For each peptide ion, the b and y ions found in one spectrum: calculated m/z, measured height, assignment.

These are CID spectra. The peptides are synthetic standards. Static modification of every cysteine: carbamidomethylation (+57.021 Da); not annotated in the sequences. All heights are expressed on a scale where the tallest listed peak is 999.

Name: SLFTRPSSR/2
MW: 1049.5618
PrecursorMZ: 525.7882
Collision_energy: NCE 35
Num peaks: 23
175.119 240 y1
201.123 184 b2
262.151 176 y2
301.672 57 y5²⁺
303.174 117 b5²⁺
348.192 152 b3
349.183 73 y3
351.700 102 b6²⁺
352.196 120 y6²⁺
395.216 726 b7²⁺
425.730 228 y7²⁺
438.732 360 b8²⁺
446.236 815 y4
449.239 64 b4
482.272 307 y8²⁺
602.337 53 y5
605.341 290 b5
702.393 91 b6
703.385 75 y6
789.425 999 b7
850.453 68 y7
876.457 276 b8
963.537 11 y8

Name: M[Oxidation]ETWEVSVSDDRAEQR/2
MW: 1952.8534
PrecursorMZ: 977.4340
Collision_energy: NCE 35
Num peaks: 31
277.085 4 b2
303.178 310 y2
378.133 53 b3
432.220 43 y3
503.257 333 y4
538.260 17 y9²⁺
564.212 67 b4
581.776 40 y10²⁺
659.358 999 y5
693.255 128 b5
695.831 53 y12²⁺
726.309 35 b12²⁺
761.828 18 b13²⁺
774.385 978 y6
788.871 85 y13²⁺
792.323 181 b6
879.355 74 b7
889.412 121 y7
890.378 84 b15²⁺
1065.456 43 b9
1075.513 45 y9
1162.545 87 y10
1180.483 151 b10
1261.613 58 y11
1295.510 87 b11
1390.656 50 y12
1451.611 14 b12
1522.648 28 b13
1576.735 3 y13
1651.690 76 b14
1779.749 7 b15

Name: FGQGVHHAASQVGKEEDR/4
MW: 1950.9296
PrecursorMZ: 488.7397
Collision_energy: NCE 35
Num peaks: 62
175.119 26 y1
205.097 63 b2
210.098 1 y3²⁺
226.114 2 y5³⁺
245.121 1 y6³⁺
255.126 1 b7³⁺
278.143 1 y7³⁺
278.805 1 b8³⁺
290.146 47 y2
313.656 2 b6²⁺
331.495 2 b10³⁺
333.156 30 b3
338.667 5 y5²⁺
367.177 20 y6²⁺
374.181 15 b11³⁺
382.185 24 b7²⁺
390.177 4 b4
397.198 2 y11³⁺
407.204 1 b12³⁺
416.712 10 y7²⁺
417.704 20 b8²⁺
419.188 11 y3
426.211 3 b13³⁺
442.885 175 y12³⁺
453.222 8 b9²⁺
468.909 2 b14³⁺
496.738 4 b10²⁺
521.594 38 y14³⁺
524.257 25 y9²⁺
540.601 592 y15³⁺
548.231 41 y4
554.938 34 b16³⁺
559.775 60 y10²⁺
560.768 41 b11²⁺
583.287 212 y16³⁺
593.280 61 b17³⁺
595.294 113 y11²⁺
602.294 999 y17³⁺
610.302 19 b12²⁺
626.305 24 b6
638.813 27 b13²⁺
663.823 79 y12²⁺
676.326 11 y5
702.860 4 b14²⁺
732.353 23 y13²⁺
733.348 31 y6
763.363 2 b7
767.381 1 b15²⁺
781.887 1 y14²⁺
810.398 16 y15²⁺
831.903 1 b16²⁺
832.416 8 y7
834.401 1 b8
874.427 1 y16²⁺
889.416 1 b17²⁺
905.438 1 b9
960.474 1 y8
992.470 1 b10
1047.506 1 y9
1118.544 1 y10
1120.528 1 b11
1189.581 1 y11

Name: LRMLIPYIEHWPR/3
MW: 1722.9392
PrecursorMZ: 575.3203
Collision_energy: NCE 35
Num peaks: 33
175.119 83 y1
201.120 18 b3²⁺
270.192 29 b2
272.172 243 y2
298.159 313 y4²⁺
314.204 18 b5²⁺
362.680 337 y5²⁺
362.731 337 b6²⁺
401.233 55 b3
419.222 202 y6²⁺
444.262 182 b7²⁺
458.251 610 y3
500.754 133 y7²⁺
500.804 133 b8²⁺
514.317 181 b4
549.280 999 y8²⁺
595.310 668 y4
627.401 940 b5
633.855 459 b10²⁺
662.364 61 y10²⁺
724.353 655 y5
724.454 655 b6
726.895 201 b11²⁺
727.884 118 y11²⁺
775.421 49 b12²⁺
805.935 47 y12²⁺
837.437 387 y6
887.517 626 b7
1000.500 267 y7
1000.601 267 b8
1097.553 130 y8
1129.644 271 b9
1266.703 17 b10

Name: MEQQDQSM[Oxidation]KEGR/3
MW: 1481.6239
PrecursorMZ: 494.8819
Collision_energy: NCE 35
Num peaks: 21
175.119 3 y1
232.140 25 y2
245.143 5 y4²⁺
261.090 178 b2
318.660 7 y5²⁺
361.183 36 y3
362.176 60 y6²⁺
389.149 56 b3
426.206 200 y7²⁺
483.719 417 y8²⁺
517.208 23 b4
547.748 252 y9²⁺
611.778 999 y10²⁺
626.253 31 b10²⁺
632.234 84 b5
636.313 16 y5
654.763 30 b11²⁺
676.299 591 y11²⁺
760.293 11 b6
851.404 5 y7
1094.490 4 y9

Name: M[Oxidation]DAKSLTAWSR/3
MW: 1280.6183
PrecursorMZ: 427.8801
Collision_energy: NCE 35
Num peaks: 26
175.119 98 y1
224.619 118 y3²⁺
260.137 222 y4²⁺
262.151 340 y2
263.070 105 b2
275.121 47 b5²⁺
310.661 209 y5²⁺
331.663 234 b6²⁺
334.107 55 b3
367.203 49 y6²⁺
382.186 504 b7²⁺
417.705 302 b8²⁺
448.230 999 y3
462.202 41 b4
474.767 91 y8²⁺
510.745 333 b9²⁺
519.267 665 y4
549.234 72 b5
554.261 82 b10²⁺
567.799 416 y10²⁺
620.315 245 y5
662.318 226 b6
763.365 153 b7
820.431 13 y7
834.403 104 b8
948.526 3 y8

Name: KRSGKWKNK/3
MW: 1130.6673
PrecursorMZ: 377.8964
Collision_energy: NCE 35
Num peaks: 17
131.081 1 y2²⁺
147.113 14 y1
261.156 13 y2
285.203 41 b2
288.169 24 y4²⁺
372.219 999 b6²⁺
372.235 999 b3
389.251 1 y3
424.243 3 y7²⁺
429.257 8 b4
436.267 37 b7²⁺
493.288 66 b8²⁺
502.293 128 y8²⁺
557.352 13 b5
575.330 10 y4
743.431 2 b6
760.446 2 y6

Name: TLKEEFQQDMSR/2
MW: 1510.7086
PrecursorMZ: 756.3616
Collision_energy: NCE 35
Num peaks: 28
215.139 1 b2
262.151 17 y2
343.234 23 b3
393.191 166 y3
456.206 8 y7²⁺
472.277 111 b4
502.756 6 b8²⁺
508.218 87 y4
560.269 7 b9²⁺
585.248 10 y9²⁺
601.319 106 b5
625.790 11 b10²⁺
636.277 121 y5
649.296 999 y10²⁺
669.306 10 b11²⁺
705.838 72 y11²⁺
748.388 273 b6
764.336 77 y6
876.446 58 b7
911.404 286 y7
1004.505 35 b8
1040.447 347 y8
1119.532 136 b9
1169.489 436 y9
1250.572 31 b10
1297.584 83 y10
1337.604 20 b11
1410.668 1 y11

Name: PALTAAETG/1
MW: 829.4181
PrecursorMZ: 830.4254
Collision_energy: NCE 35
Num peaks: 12
282.181 66 b3
306.130 5 y3
377.167 7 y4
383.229 122 b4
448.204 8 y5
454.266 218 b5
525.303 404 b6
549.251 79 y6
654.346 999 b7
662.336 72 y7
733.373 2 y8
755.393 959 b8

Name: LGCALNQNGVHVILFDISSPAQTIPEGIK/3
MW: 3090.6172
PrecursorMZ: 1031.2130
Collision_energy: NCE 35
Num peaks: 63
317.218 20 y3
331.143 5 b3
379.226 3 y7²⁺
402.181 11 b4
443.256 7 y8²⁺
446.261 7 y4
515.265 10 b5
527.301 14 y10²⁺
543.314 499 y5
582.783 11 b11²⁺
614.333 4 y12²⁺
629.308 16 b6
632.317 26 b12²⁺
656.398 36 y6
670.875 15 y13²⁺
688.859 42 b13²⁺
745.401 44 b14²⁺
757.366 55 b7
757.445 55 y7
801.922 20 y15²⁺
818.935 51 b15²⁺
858.464 26 y16²⁺
871.409 20 b8
876.448 189 b16²⁺
885.504 43 y8
928.431 17 b9
932.991 199 b17²⁺
956.541 40 y9
964.541 21 y18²⁺
976.507 164 b18²⁺
1020.023 121 b19²⁺
1053.594 350 y10
1068.549 14 b20²⁺
1082.604 16 y20²⁺
1104.068 22 b21²⁺
1140.626 202 y11
1164.558 20 b11
1168.097 34 b22²⁺
1168.136 34 y22²⁺
1218.621 80 b23²⁺
1227.658 226 y12
1263.626 30 b12
1275.163 999 b24²⁺
1289.187 44 y24²⁺
1323.689 36 b25²⁺
1340.742 40 y13
1345.729 24 y25²⁺
1376.710 56 b13
1381.248 16 y26²⁺
1388.210 11 b26²⁺
1416.721 21 b27²⁺
1455.769 69 y14
1473.263 128 b28²⁺
1489.774 39 y28²⁺
1489.794 39 b14
1602.837 30 y15
1636.863 18 b15
1715.921 17 y16
1751.890 8 b16
1829.005 8 y17
1864.974 6 b17
1928.074 1 y18
1952.006 5 b18

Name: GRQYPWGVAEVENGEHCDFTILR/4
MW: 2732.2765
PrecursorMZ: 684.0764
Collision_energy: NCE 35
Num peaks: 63
201.147 33 y3²⁺
214.130 19 b2
253.130 18 b4²⁺
288.203 23 y2
301.656 25 b5²⁺
325.205 8 y5²⁺
342.188 32 b3
354.511 13 y8³⁺
397.526 8 y9³⁺
401.287 72 y3
423.206 32 b7²⁺
462.734 12 y7²⁺
472.741 553 b8²⁺
497.561 16 y12³⁺
502.335 120 y4
505.252 78 b4
508.259 471 b9²⁺
530.584 120 y13³⁺
531.263 164 y8²⁺
572.780 534 b10²⁺
573.598 133 y14³⁺
595.785 15 y9²⁺
597.277 511 y15³⁺
602.305 85 b5
603.948 84 b16³⁺
622.315 558 b11²⁺
624.296 180 y10²⁺
630.300 276 y16³⁺
649.307 341 y17³⁺
649.403 341 y5
695.634 24 b18³⁺
711.334 56 y18³⁺
743.685 142 y19³⁺
743.857 142 b13²⁺
744.657 228 b19³⁺
745.838 757 y12²⁺
764.430 58 y6
772.368 29 b14²⁺
778.340 67 b20³⁺
788.384 168 b6
795.372 622 y13²⁺
840.725 39 y21³⁺
845.405 112 b7
859.894 758 y14²⁺
895.412 999 y15²⁺
905.419 99 b16²⁺
924.461 55 y7
944.474 170 b8
973.457 158 y17²⁺
985.434 37 b17²⁺
1015.511 19 b9
1042.948 37 b18²⁺
1061.520 10 y8
1066.497 43 y18²⁺
1116.482 20 b19²⁺
1144.553 31 b10
1190.562 12 y9
1196.555 10 y20²⁺
1223.548 7 b21²⁺
1247.584 4 y10
1260.584 6 y21²⁺
1361.627 2 y11
1372.664 3 b12

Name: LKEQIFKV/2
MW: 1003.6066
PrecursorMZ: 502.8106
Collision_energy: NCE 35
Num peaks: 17
242.186 260 b2
246.181 194 y2
250.147 1 b4²⁺
253.670 4 y4²⁺
371.229 199 b3
380.224 5 b6²⁺
393.250 217 y3
444.271 241 b7²⁺
446.269 430 y7²⁺
499.287 1 b4
506.334 3 y4
612.372 241 b5
634.392 140 y5
759.440 681 b6
763.435 999 y6
887.535 114 b7
891.530 36 y7

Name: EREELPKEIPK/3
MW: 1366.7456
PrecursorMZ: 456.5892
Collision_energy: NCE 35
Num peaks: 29
147.113 65 y1
179.128 1 y3²⁺
208.100 4 b3²⁺
244.166 205 y2
286.151 40 b2
307.697 41 y5²⁺
329.164 18 b5²⁺
356.224 713 y6²⁺
357.250 144 y3
377.690 37 b6²⁺
412.766 506 y7²⁺
415.194 167 b3
441.738 61 b7²⁺
477.287 174 y8²⁺
486.292 107 y4
506.259 330 b8²⁺
541.808 40 y9²⁺
544.236 687 b4
562.801 563 b9²⁺
611.327 259 b10²⁺
614.387 136 y5
619.859 26 y10²⁺
657.320 999 b5
711.440 309 y6
754.373 34 b6
824.524 6 y7
882.468 41 b7
1011.511 18 b8
1124.595 11 b9

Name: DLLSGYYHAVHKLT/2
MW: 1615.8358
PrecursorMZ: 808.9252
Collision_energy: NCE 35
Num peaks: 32
229.118 4 b2
233.150 1 y2
342.202 18 b3
361.245 52 y3
403.238 1 y7²⁺
429.234 10 b4
475.224 1 b8²⁺
484.769 2 y8²⁺
486.256 6 b5
498.303 70 y4
566.301 3 y9²⁺
594.812 19 y10²⁺
597.372 27 y5
628.807 35 b11²⁺
638.328 70 y11²⁺
649.319 23 b6
668.409 73 y6
692.854 453 b12²⁺
694.870 131 y12²⁺
749.396 999 b13²⁺
751.412 73 y13²⁺
812.383 8 b7
949.441 63 b8
968.531 62 y8
1020.479 60 b9
1119.547 183 b10
1131.595 25 y9
1188.616 53 y10
1256.606 91 b11
1275.648 69 y11
1384.701 7 b12
1388.732 8 y12